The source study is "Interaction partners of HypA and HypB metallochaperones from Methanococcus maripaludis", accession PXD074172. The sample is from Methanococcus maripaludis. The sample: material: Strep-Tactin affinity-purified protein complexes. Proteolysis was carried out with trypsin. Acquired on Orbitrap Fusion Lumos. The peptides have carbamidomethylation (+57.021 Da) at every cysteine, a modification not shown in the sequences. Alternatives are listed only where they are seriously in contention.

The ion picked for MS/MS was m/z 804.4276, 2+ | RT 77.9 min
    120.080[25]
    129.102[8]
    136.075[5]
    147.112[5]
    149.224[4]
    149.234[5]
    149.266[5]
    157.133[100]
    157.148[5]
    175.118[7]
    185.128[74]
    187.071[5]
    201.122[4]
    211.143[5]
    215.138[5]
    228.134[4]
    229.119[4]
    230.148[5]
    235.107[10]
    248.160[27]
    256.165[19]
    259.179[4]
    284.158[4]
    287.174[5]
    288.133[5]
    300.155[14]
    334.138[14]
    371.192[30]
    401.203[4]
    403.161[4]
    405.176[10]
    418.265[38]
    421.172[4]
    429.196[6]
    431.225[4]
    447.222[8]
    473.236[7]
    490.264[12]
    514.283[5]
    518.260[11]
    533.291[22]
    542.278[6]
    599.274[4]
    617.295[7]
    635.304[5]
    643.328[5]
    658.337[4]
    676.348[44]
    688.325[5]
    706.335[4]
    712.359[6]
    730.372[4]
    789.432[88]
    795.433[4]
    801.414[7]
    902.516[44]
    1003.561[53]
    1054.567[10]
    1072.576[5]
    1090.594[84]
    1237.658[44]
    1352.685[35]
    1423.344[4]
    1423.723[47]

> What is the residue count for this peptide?
Peptide length = 15 residues.

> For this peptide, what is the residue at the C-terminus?
K, that is, lysine.

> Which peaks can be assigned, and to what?
* 147.112 = y1 +K
* 248.160 = y2 +T
* 418.265 = y4 +GI
* 533.291 = y5 +D
* 676.348 = y6 +E[Methyl]
* 789.432 = y7 +L
* 902.516 = y8 +I
* 1003.561 = y9 +T
* 1090.594 = y10 +S
* 1237.658 = y11 +F
* 1352.685 = y12 +D
* 1423.723 = y13 +A
* 712.359 = y13++
* 185.128 = b2 +AL
* 256.165 = b3 +A
* 371.192 = b4 +D
* 518.260 = b5 +F
* 706.335 = b7 +ST
* 129.102 = y1-H2O
* 230.148 = y2-H2O
* 658.337 = y6-H2O
* 1072.576 = y10-H2O
* 688.325 = b7-H2O
* 801.414 = b8-H2O
* 157.133 = a2
* 490.264 = a5
* 187.071 = int. AD
* 215.138 = int. TI
* 235.107 = int. FS
* 300.155 = int. LAD
* 334.138 = int. ADF
* 421.172 = int. ADFS
* 429.196 = int. LE[Methyl]DG
* 447.222 = int. LADF
* 120.080 = immonium F

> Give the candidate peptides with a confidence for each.
ALADFSTILE[Methyl]DGITK (confidence 90%)

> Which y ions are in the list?
y1, y2, y4, y5, y6, y7, y8, y9, y10, y11, y12 and y13.